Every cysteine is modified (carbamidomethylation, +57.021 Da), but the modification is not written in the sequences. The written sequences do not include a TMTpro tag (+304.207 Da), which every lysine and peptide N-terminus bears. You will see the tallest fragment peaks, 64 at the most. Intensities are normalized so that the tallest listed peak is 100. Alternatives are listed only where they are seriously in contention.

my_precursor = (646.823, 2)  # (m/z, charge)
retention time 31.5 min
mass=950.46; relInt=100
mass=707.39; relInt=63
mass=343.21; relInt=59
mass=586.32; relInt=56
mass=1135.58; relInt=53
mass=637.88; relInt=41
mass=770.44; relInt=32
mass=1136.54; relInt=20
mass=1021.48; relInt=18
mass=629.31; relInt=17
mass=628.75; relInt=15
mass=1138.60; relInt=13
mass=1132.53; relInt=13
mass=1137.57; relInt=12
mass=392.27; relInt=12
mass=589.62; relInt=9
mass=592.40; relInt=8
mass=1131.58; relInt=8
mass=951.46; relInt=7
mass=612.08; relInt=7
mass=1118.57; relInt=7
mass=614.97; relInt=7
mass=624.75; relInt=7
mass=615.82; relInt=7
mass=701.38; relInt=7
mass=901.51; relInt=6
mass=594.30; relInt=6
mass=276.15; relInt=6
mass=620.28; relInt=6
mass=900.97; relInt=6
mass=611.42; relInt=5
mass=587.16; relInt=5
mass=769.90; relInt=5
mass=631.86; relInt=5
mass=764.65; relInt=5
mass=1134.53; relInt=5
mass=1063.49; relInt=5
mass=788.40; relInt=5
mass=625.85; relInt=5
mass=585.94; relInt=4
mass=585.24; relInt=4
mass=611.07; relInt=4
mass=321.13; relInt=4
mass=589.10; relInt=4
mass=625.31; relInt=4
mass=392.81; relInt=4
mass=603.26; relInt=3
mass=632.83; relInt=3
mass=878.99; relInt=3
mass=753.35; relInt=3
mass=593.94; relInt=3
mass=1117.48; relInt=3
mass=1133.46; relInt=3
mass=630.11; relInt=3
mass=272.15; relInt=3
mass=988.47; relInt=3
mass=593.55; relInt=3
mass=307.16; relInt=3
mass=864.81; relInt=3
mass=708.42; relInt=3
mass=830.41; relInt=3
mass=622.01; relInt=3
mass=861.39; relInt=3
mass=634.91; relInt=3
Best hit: SAEDAGDAPR
Reliability: 0.99
PTMs: only the fixed ones; Elemental formula: C46[13C]7H86N14[15N]2O21; Calculated mass: 1291.6329 Da; Bond coverage: 7 of 9; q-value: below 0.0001; Precursor neutral mass: 1291.631 Da; Order not fixed by the main ion series: A5-D7
Explained peaks:
mass=950.46; relInt=100; label=b7
mass=707.39; relInt=63; label=b4
mass=343.21; relInt=59; label=y3
mass=586.32; relInt=56; label=y6
mass=1135.58; relInt=53; label=unknown
mass=637.88; relInt=41; label=precursor-H2O++
mass=770.44; relInt=32; label=unknown
mass=1136.54; relInt=20; label=unknown
mass=1021.48; relInt=18; label=b8
mass=629.31; relInt=17; label=unknown
mass=628.75; relInt=15; label=unknown
mass=1138.60; relInt=13; label=unknown
mass=1132.53; relInt=13; label=unknown
mass=1137.57; relInt=12; label=unknown
mass=392.27; relInt=12; label=b1
mass=589.62; relInt=9; label=unknown
mass=592.40; relInt=8; label=b3
mass=1131.58; relInt=8; label=unknown
mass=951.46; relInt=7; label=b7 isotope
mass=612.08; relInt=7; label=unknown
mass=1118.57; relInt=7; label=b9
mass=614.97; relInt=7; label=unknown
mass=624.75; relInt=7; label=unknown
mass=615.82; relInt=7; label=unknown
mass=701.38; relInt=7; label=y7
mass=901.51; relInt=6; label=y9
mass=594.30; relInt=6; label=unknown
mass=276.15; relInt=6; label=unknown
mass=620.28; relInt=6; label=unknown
mass=900.97; relInt=6; label=unknown
mass=611.42; relInt=5; label=unknown
mass=587.16; relInt=5; label=y6 isotope
mass=769.90; relInt=5; label=unknown
mass=631.86; relInt=5; label=unknown
mass=764.65; relInt=5; label=unknown
mass=1134.53; relInt=5; label=unknown
mass=1063.49; relInt=5; label=unknown
mass=788.40; relInt=5; label=unknown
mass=625.85; relInt=5; label=unknown
mass=585.94; relInt=4; label=unknown
mass=585.24; relInt=4; label=unknown
mass=611.07; relInt=4; label=unknown
mass=321.13; relInt=4; label=unknown
mass=589.10; relInt=4; label=unknown
mass=625.31; relInt=4; label=unknown
mass=392.81; relInt=4; label=unknown
mass=603.26; relInt=3; label=unknown
mass=632.83; relInt=3; label=unknown
mass=878.99; relInt=3; label=unknown
mass=753.35; relInt=3; label=unknown
mass=593.94; relInt=3; label=unknown
mass=1117.48; relInt=3; label=unknown
mass=1133.46; relInt=3; label=unknown
mass=630.11; relInt=3; label=unknown
mass=272.15; relInt=3; label=y2
mass=988.47; relInt=3; label=unknown
mass=593.55; relInt=3; label=b3 isotope
mass=307.16; relInt=3; label=unknown
mass=864.81; relInt=3; label=unknown
mass=708.42; relInt=3; label=b4 isotope
mass=830.41; relInt=3; label=y8
mass=622.01; relInt=3; label=unknown
mass=861.39; relInt=3; label=unknown
mass=634.91; relInt=3; label=unknown

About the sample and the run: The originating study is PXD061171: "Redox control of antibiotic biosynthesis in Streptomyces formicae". Sampled organism(s): Streptomyces formicae. Digestion: trypsin. MS/MS on Orbitrap Eclipse, fragmentation by CID. Fragment masses are of low resolution, good to about 0.5 m/z.